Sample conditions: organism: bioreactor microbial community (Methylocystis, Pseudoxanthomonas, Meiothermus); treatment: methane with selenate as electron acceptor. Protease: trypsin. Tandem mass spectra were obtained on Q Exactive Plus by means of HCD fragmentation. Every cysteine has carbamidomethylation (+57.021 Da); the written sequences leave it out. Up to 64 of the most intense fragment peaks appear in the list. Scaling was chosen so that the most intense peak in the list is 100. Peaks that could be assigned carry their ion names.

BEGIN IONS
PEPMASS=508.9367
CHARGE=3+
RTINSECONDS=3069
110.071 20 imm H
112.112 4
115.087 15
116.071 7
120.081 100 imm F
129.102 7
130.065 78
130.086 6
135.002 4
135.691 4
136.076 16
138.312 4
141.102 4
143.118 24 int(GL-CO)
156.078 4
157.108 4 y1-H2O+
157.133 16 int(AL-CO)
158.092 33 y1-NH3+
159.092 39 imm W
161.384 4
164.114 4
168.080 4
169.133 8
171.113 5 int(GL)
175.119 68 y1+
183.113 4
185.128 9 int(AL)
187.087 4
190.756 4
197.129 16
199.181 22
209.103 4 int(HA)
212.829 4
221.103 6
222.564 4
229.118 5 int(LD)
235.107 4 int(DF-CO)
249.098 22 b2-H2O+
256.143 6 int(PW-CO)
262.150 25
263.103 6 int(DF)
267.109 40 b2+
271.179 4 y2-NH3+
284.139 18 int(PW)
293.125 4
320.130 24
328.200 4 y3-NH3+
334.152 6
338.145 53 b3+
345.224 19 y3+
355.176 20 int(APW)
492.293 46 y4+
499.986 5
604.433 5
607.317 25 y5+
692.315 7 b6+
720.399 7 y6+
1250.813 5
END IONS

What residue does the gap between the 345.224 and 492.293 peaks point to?
Observed 147.069, residue mass 147.068, matched to phenylalanine (F).

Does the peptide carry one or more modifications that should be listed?
No reportable modification.

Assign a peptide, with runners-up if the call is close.
EHAPWALLDFGLR
Assignment confidence: 0.99

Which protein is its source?
3-isopropylmalate dehydratase small subunit (leuD, A0A9W6GQS0, Methylocystis echinoides), residues 84 to 96; the same sequence is also encoded elsewhere (other genes: 1).

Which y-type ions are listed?
y1, y3, y4, y5 and y6.

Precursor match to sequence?
m/z (calc) = 508.9368; error = -0.1 ppm.

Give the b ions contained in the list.
b2, b3 and b6.